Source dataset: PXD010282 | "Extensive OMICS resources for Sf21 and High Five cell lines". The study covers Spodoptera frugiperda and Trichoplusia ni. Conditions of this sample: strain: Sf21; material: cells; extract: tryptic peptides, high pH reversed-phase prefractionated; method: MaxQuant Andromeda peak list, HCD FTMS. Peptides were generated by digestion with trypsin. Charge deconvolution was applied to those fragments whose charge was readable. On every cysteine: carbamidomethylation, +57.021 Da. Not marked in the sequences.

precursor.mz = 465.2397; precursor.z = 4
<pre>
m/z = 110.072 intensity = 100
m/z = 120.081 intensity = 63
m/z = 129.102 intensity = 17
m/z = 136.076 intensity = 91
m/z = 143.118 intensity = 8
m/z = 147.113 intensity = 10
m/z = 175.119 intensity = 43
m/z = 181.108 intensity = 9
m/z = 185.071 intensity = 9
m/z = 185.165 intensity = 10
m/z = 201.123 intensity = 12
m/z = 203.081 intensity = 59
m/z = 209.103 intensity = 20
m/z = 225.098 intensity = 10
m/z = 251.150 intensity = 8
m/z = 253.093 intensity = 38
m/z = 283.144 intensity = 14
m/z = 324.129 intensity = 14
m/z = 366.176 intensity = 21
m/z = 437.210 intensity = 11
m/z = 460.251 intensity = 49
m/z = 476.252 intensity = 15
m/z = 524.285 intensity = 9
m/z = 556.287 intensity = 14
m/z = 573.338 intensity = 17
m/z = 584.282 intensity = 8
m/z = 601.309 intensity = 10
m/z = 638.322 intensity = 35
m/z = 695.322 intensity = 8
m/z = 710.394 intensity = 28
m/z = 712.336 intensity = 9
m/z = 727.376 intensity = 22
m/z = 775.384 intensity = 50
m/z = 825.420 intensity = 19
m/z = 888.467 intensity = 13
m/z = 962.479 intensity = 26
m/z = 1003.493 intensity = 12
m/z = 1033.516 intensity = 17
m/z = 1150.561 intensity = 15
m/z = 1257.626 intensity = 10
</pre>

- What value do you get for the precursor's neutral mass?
  The calculation (m/z − 1.00728) × 4 returns 1856.930 Da.

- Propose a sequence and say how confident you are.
  LDHAFQLAHDHLGIDR
Estimated probability: 0.99

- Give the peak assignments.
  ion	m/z
immonium H	110.072
immonium F	120.081
y1	175.119
int. HA-28	181.108
a2	201.123
int. HA	209.103
int. DH-28	225.098
int. HL	251.150
int. DH	253.093
int. DHA	324.129
b3	366.176
b4	437.210
y4	460.251
a5	556.287
y5	573.338
b5	584.282
b6-17	695.322
y6	710.394
b6	712.336
b7	825.420
y8	962.479
b9	1033.516
y11-17	1257.626

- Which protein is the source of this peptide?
  Protein detached (LOC118277991, A0A9R0E073, Spodoptera frugiperda), residues 223 to 238 (shared; other genes: 1).

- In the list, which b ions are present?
  b3, b4, b5, b6, b7 and b9.

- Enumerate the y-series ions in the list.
  y1, y4, y5, y6 and y8.

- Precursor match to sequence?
  Calculated m/z: 465.2393; error: +0.8 ppm.